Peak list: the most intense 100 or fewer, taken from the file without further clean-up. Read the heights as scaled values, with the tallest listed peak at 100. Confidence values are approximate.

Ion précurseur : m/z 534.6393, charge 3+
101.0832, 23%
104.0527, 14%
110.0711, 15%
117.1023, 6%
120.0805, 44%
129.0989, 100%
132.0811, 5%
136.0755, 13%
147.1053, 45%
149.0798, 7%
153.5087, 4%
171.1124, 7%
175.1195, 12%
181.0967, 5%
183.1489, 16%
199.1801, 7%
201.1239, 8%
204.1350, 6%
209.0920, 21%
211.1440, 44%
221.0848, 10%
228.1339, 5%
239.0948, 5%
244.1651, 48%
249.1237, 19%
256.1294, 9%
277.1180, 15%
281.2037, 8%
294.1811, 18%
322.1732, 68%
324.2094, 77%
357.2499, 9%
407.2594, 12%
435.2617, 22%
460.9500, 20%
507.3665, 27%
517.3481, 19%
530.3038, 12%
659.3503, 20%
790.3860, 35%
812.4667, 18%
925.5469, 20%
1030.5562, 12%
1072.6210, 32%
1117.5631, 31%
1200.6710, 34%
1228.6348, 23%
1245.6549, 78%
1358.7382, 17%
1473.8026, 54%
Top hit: KSSVQFLSRPDLPK
Estimated probability: 99%
Monoisotopic mass: 1600.8937 Da; Bonds covered: 7 of 13; Source protein: Palmitoyl-protein thioesterase ABHD10, mitochondrial (ABHD10, A0AAD8G546); Observed mass: 1600.896 Da; Termini: one end was not made by the enzyme; Order taken from the database: S2-V4, S8-D11, P13-K14
Marked peaks: y2 at 244.17, y3 at 357.25, y7 at 812.47, y8 at 925.55, y9 at 1072.62, y10 at 1200.67, y13 at 1473.80, b11 at 1245.65, b12 at 1358.74, b6-H2O at 659.35, b11-NH3 at 1228.63, immonium F at 120.08

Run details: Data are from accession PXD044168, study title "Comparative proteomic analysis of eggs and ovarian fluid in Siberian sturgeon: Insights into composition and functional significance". Organism of origin: Acipenser baerii. The protease here was trypsin. Measurements were performed with Orbitrap Exploris 480 as the instrument.